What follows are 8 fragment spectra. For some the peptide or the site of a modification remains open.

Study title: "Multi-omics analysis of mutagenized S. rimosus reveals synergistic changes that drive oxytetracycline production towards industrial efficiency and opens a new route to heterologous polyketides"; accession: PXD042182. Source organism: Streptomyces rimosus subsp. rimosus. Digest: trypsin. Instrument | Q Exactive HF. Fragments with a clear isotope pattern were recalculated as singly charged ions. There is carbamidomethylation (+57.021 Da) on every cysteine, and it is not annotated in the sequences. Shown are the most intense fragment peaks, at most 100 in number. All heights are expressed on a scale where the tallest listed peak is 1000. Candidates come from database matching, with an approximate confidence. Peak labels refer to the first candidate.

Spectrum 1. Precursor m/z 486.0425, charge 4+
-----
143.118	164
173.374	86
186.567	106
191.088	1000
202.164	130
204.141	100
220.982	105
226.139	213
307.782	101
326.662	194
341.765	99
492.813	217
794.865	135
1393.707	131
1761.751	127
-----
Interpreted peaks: 492.813 -> y9++
Sequence: RLAERM[Oxidation]ALVLQGSLLVR
Reliability: 0.60

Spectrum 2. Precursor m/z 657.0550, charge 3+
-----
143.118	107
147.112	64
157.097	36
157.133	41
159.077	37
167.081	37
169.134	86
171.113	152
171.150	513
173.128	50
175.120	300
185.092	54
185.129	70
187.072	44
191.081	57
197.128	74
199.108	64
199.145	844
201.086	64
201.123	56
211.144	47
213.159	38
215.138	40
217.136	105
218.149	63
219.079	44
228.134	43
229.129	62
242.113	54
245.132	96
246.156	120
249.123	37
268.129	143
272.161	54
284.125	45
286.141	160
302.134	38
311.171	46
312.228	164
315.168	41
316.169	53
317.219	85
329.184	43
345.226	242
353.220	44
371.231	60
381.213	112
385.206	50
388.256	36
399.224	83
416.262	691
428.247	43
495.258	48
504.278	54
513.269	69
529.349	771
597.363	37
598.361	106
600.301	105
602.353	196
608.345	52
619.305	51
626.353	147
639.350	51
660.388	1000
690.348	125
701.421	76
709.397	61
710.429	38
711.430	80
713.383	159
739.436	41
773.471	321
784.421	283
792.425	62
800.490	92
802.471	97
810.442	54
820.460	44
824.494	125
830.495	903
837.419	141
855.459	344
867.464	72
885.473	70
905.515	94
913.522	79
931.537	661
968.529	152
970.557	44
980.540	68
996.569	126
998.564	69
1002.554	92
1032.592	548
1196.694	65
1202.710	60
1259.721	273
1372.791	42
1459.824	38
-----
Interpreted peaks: 660.388 -> y6 | 830.495 -> y8 | 199.145 -> b2 | 529.349 -> y5 | 416.262 -> y4 | 931.537 -> y9 | 1032.592 -> y10 | 171.150 -> a2 | 773.471 -> y7 | 175.120 -> y1 | 1259.721 -> y13 | 345.226 -> y3 | 312.228 -> b3 | 286.141 -> internal PTS | 171.113 -> internal IG | 268.129 -> internal PTS-H2O | 824.494 -> b9 | 246.156 -> y2 | 143.118 -> internal IG-CO | 217.136 -> internal LM-CO | 245.132 -> internal LM | 399.224 -> internal LPTS | 913.522 -> y9-H2O | 197.128 -> internal IT-H2O | 185.129 -> internal LA | 513.269 -> internal PTSIGG | 1196.694 -> b13 | 199.108 -> internal PT | 229.129 -> y2-NH3 | 1202.710 -> y12 | 201.123 -> internal SI | 272.161 -> internal GIT | 316.169 -> internal MLA | 173.128 -> internal SI-CO | 211.144 -> internal LP | 820.460 -> y17-H2O++ | 329.184 -> internal GGIT | 228.134 -> internal IGG | 1372.791 -> y14 | 157.133 -> internal LA-CO | 315.168 -> internal SIGG | 215.138 -> internal IT | 213.159 -> internal VL | 1459.824 -> y15 | 159.077 -> internal TG | 597.363 -> b6
Sequence: VVLPTSIGGITTGLMLAVAR
Reliability: 0.99
Modifications: none; Error: -0.5 ppm; Species: Streptomyces rimosus

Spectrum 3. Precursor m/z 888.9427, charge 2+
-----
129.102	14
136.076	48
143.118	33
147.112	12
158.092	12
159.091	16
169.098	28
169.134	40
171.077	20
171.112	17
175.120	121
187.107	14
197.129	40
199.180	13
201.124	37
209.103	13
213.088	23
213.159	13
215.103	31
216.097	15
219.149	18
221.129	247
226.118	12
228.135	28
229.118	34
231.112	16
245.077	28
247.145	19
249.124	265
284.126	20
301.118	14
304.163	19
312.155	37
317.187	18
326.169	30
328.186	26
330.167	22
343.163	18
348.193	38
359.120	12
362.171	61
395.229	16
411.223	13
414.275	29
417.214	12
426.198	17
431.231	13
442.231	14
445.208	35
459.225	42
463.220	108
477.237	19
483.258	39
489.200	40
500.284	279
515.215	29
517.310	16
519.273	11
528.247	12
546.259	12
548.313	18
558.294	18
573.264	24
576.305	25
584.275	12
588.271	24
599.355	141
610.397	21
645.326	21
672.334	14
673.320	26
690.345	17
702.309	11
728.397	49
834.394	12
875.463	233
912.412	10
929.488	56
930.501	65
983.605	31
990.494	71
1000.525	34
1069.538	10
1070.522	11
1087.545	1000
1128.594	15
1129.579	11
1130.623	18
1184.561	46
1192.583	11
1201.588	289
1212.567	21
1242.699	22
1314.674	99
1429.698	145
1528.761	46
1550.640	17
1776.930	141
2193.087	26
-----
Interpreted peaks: 1087.545 -> y9 | 1201.588 -> y10 | 500.284 -> y4 | 249.124 -> b2 | 221.129 -> a2 | 875.463 -> y7 | 1429.698 -> y12 | 599.355 -> y5 | 175.120 -> y1 | 463.220 -> b4 | 1314.674 -> y11 | 990.494 -> y8 | 362.171 -> internal FVD | 728.397 -> y6 | 1184.561 -> y10-NH3 | 1528.761 -> y13 | 197.129 -> internal VP | 169.134 -> internal VP-CO | 489.200 -> internal PDFE | 483.258 -> y4-NH3 | 348.193 -> b3 | 201.124 -> internal DL-CO | 445.208 -> b4-H2O | 229.118 -> internal DL | 215.103 -> internal VD | 228.135 -> internal LN | 328.186 -> internal VDL | 673.320 -> b6-NH3 | 576.305 -> b5 | 588.271 -> internal PDFEV | 213.088 -> internal PD | 247.145 -> internal FV | 304.163 -> y2 | 219.149 -> internal FV-CO | 343.163 -> internal DLN | 558.294 -> b5-H2O | 548.313 -> a5 | 690.345 -> b6 | 231.112 -> b2-H2O | 672.334 -> b6-H2O | 187.107 -> internal VD-CO | 442.231 -> internal VDLN | 158.092 -> y1-NH3 | 1070.522 -> y9-NH3 | 1069.538 -> y9-H2O
Sequence: TFVDLNPDFEVPVER
Reliability: 0.99
Modifications: none; Error: -1.2 ppm; Species: Streptomyces rimosus

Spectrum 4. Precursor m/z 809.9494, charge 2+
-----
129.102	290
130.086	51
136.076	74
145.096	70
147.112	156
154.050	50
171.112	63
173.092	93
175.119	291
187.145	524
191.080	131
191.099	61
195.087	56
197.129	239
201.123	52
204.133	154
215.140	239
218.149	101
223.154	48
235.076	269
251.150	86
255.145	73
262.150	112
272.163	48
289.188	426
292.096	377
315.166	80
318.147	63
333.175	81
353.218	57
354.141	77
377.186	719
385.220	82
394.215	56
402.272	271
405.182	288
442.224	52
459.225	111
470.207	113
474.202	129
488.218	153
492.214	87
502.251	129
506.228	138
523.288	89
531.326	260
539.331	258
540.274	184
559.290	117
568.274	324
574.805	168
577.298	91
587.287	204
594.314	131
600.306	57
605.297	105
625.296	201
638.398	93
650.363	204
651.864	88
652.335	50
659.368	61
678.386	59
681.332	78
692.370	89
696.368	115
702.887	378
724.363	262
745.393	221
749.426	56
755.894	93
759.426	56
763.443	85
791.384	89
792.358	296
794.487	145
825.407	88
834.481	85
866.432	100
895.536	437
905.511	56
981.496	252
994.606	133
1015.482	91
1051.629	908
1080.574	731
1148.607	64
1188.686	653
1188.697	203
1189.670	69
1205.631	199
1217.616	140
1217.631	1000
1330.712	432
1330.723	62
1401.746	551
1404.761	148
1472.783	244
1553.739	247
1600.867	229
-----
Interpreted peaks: 1217.631 -> b12 | 1051.629 -> y11 | 1080.574 -> b11 | 1188.686 -> y12 | 1401.746 -> b14 | 187.145 -> a2 | 895.536 -> y9 | 1330.712 -> b13 | 289.188 -> y3 | 702.887 -> y14++ | 568.274 -> b5 | 129.102 -> y1-H2O | 402.272 -> y4 | 724.363 -> b7 | 539.331 -> y5 | 981.496 -> b10 | 1472.783 -> b15 | 215.140 -> b2 | 197.129 -> b2-H2O | 650.363 -> y13-H2O++ | 625.296 -> b6 | 540.274 -> a5 | 147.112 -> y1 | 1404.761 -> y14 | 794.487 -> y8 | 994.606 -> y10 | 696.368 -> a7 | 218.149 -> y2 | 638.398 -> y6 | 692.370 -> b14-H2O++ | 825.407 -> b8 | 251.150 -> internal HL | 315.166 -> internal GVTG | 354.141 -> internal SEH | 659.368 -> y13++ | 600.306 -> b12-H2O++ | 195.087 -> internal HG | 759.426 -> y15++ | 201.123 -> y2-NH3 | 130.086 -> y1-NH3 | 272.163 -> y3-NH3 | 223.154 -> internal HL-CO
Sequence: TISEHGVTGVVHLAAK
Reliability: 0.99
Modifications: none; Error: +0.2 ppm; Species: Streptomyces rimosus

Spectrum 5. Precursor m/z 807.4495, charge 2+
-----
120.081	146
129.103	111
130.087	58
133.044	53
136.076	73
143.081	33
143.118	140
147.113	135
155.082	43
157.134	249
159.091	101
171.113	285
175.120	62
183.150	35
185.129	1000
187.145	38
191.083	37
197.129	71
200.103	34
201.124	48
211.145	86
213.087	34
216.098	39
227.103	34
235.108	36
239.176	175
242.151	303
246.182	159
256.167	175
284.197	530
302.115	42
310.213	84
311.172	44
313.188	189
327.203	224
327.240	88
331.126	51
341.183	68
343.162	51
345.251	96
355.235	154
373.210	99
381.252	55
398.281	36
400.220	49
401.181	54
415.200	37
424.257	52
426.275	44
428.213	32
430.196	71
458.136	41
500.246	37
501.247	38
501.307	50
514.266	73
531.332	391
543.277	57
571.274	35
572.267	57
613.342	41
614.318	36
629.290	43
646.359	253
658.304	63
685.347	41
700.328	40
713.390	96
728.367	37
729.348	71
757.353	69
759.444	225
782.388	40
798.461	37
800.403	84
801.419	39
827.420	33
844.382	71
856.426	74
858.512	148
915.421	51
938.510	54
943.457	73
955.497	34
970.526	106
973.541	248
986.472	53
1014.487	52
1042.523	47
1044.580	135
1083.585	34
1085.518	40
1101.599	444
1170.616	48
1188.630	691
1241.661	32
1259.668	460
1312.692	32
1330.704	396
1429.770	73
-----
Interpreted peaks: 185.129 -> b2 | 1188.630 -> y11 | 284.197 -> b3 | 1259.668 -> y12 | 1101.599 -> y10 | 1330.704 -> y13 | 531.332 -> y4 | 242.151 -> internal AVA | 171.113 -> internal AV | 646.359 -> y5 | 157.134 -> a2 | 973.541 -> y8 | 759.444 -> y6 | 313.188 -> internal AVAA | 246.182 -> y2 | 355.235 -> b4 | 858.512 -> y7 | 143.118 -> internal AV-CO | 147.113 -> y1 | 1044.580 -> y9 | 129.103 -> y1-H2O | 159.091 -> W immonium | 345.251 -> y3 | 327.240 -> y3-H2O | 514.266 -> internal VIDW | 1429.770 -> y14 | 130.087 -> y1-NH3 | 401.181 -> internal DWV | 343.162 -> internal GADV | 331.126 -> internal SGAD | 1170.616 -> y11-H2O | 426.275 -> b5 | 302.115 -> internal DW | 216.098 -> internal ASG | 415.200 -> internal IDW | 398.281 -> a5 | 143.081 -> internal AA | 1241.661 -> y12-H2O | 1312.692 -> y13-H2O
Sequence: IAVAASGADVIDWVVK
Reliability: 0.99
Modifications: none; Error: +1.2 ppm; Species: Streptomyces rimosus

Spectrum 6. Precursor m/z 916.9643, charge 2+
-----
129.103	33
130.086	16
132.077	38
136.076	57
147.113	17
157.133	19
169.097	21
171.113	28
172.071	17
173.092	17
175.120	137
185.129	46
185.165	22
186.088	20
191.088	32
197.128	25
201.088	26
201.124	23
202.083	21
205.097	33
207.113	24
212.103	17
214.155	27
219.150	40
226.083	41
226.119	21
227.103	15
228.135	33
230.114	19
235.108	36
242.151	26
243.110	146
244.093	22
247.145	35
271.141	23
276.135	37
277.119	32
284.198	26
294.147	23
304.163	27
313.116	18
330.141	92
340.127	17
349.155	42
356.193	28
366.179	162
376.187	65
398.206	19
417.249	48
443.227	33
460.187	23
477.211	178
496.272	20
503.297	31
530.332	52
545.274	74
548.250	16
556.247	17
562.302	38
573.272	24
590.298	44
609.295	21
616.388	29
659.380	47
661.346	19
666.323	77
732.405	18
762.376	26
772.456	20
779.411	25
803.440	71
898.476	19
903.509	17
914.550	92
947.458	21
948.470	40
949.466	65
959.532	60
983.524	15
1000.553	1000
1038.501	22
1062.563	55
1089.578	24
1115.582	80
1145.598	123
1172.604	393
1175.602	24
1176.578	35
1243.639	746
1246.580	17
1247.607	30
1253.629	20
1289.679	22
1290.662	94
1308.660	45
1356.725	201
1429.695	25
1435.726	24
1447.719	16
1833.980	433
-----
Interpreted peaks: 1000.553 -> y8 | 1243.639 -> y11 | 1172.604 -> y10 | 1356.725 -> y12 | 477.211 -> b4 | 243.110 -> internal NQ | 175.120 -> y1 | 330.141 -> internal SNQ | 1115.582 -> y9 | 530.332 -> y4 | 417.249 -> y3 | 659.380 -> y5 | 185.129 -> internal IA | 590.298 -> b5 | 349.155 -> b3 | 562.302 -> a5 | 235.108 -> b2 | 443.227 -> internal SNQI | 356.193 -> internal NQI | 304.163 -> y2 | 214.155 -> internal QI-CO | 242.151 -> internal QI | 573.272 -> b5-NH3 | 207.113 -> a2 | 460.187 -> b4-NH3 | 244.093 -> internal AGD | 202.083 -> internal SN | 772.456 -> y6 | 157.133 -> internal IA-CO | 903.509 -> y7 | 983.524 -> y8-NH3
Sequence: FSNQIAGDPMIELIER
Reliability: 0.99
Modifications: none; Error: +0.1 ppm; Species: Streptomyces rimosus

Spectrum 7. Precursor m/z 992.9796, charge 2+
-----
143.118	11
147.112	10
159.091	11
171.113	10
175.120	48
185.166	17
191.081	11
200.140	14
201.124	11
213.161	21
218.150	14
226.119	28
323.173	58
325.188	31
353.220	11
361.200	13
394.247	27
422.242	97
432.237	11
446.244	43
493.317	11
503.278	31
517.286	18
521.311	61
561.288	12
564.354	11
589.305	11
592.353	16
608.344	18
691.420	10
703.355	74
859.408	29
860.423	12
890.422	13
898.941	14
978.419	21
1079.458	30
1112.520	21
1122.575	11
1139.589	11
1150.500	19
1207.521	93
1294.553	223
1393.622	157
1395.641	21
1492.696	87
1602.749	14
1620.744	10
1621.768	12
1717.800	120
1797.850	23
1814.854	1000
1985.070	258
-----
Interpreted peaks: 1814.854 -> y17 | 1294.553 -> y12 | 1393.622 -> y13 | 1717.800 -> y16 | 422.242 -> internal PPQV | 1207.521 -> y11 | 1492.696 -> y14 | 703.355 -> y6 | 521.311 -> internal PPQVV | 323.173 -> internal PPQ | 175.120 -> y1 | 325.188 -> internal PQV | 503.278 -> y4 | 1079.458 -> y9 | 859.408 -> y16++ | 226.119 -> internal PQ | 1797.850 -> y17-NH3 | 978.419 -> y8 | 1150.500 -> y10 | 608.344 -> internal PPQVVS | 592.353 -> b6 | 1602.749 -> y15-H2O | 361.200 -> y2 | 432.237 -> y3 | 159.091 -> W immonium | 143.118 -> a2 | 564.354 -> a6 | 1620.744 -> y15 | 691.420 -> b7 | 171.113 -> b2
Sequence: GLPPQVVSGATCDAEAAWR
Reliability: 0.99
Modifications: only the fixed ones; Error: -1.3 ppm; Species: Streptomyces rimosus

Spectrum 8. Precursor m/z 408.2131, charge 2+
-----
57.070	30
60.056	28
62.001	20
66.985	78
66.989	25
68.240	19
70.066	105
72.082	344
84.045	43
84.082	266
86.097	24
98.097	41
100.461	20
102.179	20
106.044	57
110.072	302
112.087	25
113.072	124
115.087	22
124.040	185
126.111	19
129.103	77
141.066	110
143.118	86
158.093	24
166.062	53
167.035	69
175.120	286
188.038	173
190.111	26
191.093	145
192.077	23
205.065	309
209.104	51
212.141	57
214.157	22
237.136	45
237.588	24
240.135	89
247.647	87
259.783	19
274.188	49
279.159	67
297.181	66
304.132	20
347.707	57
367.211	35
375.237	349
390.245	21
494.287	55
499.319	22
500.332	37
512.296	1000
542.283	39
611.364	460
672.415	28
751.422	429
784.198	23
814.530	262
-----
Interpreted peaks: 512.296 -> y4 | 611.364 -> y5 | 375.237 -> y3 | 72.082 -> V immonium | 205.065 -> b2 | 110.072 -> H immonium | 175.120 -> y1 | 141.066 -> b2-CH4SO | 240.135 -> b3-CH4SO | 247.647 -> y4-H2O++ | 297.181 -> y5-H2O++ | 494.287 -> y4-H2O | 274.188 -> y2 | 237.136 -> internal VH | 112.087 -> R-NH3 immonium | 158.093 -> y1-NH3 | 304.132 -> b3
Sequence: GM[Oxidation]VHTVR
Reliability: 0.99
Modifications: oxidation on M2; Error: -0.4 ppm; Species: Streptomyces rimosus